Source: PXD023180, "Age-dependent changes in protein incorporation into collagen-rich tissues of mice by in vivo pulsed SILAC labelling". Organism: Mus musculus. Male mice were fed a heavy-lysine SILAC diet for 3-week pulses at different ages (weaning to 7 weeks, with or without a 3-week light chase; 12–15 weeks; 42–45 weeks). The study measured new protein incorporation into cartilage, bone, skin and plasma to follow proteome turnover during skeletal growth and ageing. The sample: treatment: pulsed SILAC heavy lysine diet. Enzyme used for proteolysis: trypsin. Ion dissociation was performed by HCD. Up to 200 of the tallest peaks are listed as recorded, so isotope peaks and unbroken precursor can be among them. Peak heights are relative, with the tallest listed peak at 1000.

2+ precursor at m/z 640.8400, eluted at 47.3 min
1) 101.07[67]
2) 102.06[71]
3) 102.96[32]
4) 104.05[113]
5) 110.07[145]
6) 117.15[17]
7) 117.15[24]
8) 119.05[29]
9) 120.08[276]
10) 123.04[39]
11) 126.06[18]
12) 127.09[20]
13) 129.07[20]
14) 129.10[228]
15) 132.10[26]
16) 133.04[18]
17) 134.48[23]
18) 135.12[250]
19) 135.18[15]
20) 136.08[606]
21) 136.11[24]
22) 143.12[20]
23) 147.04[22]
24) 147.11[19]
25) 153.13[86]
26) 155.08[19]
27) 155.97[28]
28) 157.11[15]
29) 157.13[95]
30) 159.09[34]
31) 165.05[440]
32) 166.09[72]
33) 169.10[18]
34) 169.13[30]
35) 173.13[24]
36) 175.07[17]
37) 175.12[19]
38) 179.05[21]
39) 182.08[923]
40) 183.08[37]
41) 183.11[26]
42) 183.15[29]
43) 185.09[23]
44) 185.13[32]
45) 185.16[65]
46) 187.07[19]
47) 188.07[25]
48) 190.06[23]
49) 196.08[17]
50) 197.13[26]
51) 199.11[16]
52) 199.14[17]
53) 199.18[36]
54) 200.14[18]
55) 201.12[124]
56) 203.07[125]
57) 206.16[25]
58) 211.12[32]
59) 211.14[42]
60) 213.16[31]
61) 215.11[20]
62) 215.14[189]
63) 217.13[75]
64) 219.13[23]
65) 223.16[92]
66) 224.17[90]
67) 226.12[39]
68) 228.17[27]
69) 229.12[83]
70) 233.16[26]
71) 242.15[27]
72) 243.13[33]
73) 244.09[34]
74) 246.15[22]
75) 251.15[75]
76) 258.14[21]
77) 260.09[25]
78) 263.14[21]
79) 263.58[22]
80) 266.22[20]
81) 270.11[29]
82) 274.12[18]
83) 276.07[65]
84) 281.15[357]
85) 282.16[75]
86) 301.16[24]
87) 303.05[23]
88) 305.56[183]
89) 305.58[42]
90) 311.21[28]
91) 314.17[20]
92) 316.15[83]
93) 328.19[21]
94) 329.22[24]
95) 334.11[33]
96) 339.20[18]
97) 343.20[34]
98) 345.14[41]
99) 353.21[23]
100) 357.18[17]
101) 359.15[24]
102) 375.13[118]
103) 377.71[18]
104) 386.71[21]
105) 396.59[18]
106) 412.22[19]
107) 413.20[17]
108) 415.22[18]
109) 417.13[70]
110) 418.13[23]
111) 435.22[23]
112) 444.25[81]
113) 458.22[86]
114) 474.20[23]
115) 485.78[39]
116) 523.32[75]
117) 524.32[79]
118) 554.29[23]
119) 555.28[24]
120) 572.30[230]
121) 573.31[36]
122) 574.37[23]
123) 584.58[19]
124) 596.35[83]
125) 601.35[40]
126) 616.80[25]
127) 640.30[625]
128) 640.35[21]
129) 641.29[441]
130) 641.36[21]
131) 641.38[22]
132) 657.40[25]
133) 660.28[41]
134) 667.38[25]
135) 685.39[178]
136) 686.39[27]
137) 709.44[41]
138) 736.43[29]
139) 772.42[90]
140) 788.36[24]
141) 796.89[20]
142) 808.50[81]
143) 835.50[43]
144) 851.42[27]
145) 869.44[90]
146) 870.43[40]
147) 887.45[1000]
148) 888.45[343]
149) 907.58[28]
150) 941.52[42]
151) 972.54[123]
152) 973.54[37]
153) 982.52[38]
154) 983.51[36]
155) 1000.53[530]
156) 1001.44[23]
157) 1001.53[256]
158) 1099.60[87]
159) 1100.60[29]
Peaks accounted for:
182.08 → y1 +Y
281.15 → y2 +V
228.17 → b2 +KV
329.22 → b3 +T
444.25 → b4 +D
572.30 → b5 +Q
685.39 → b6 +I
343.20 → b6++
772.42 → b7 +S
386.71 → b7++
887.45 → b8 +D
1000.53 → b9 +I
1099.60 → b10 +V
263.14 → y2-H2O
211.14 → b2-NH3
311.21 → b3-H2O
554.29 → b5-H2O
555.28 → b5-NH3
667.38 → b6-H2O
377.71 → b7-H2O++
869.44 → b8-H2O
870.43 → b8-NH3
435.22 → b8-H2O++
982.52 → b9-H2O
983.51 → b9-NH3
657.40 → a6
972.54 → a9
173.13 → internal-VT-CO
175.07 → internal-SD-CO
183.11 → internal-VT-H2O
185.16 → internal-IV-CO
201.12 → internal-VT
203.07 → internal-SD
213.16 → internal-IV
229.12 → internal-DI
242.15 → internal-QI
244.09 → internal-DQ
316.15 → internal-VTD
328.19 → internal-DIV
345.14 → internal-TDQ
357.18 → internal-DQI
415.22 → internal-SDIV
458.22 → internal-TDQI
101.07 → Imm-Q
136.08 → Imm-Y
183.08 → y1 iso1
573.31 → b5 iso1
686.39 → b6 iso1
888.45 → b8 iso1
973.54 → a9 iso1
1001.53 → b9 iso1
1100.60 → b10 iso1
Top candidate: KVTDQISDIVY
P(correct): 99%
Precursor mass error: -0.4 ppm | Intensity explained: 51% | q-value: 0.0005 | From protein: Nebulin (Neb, A0A571BF58) | Taxon: Mus musculus | Neutral mass: 1279.665 Da | Peptide ends: one end was not made by the enzyme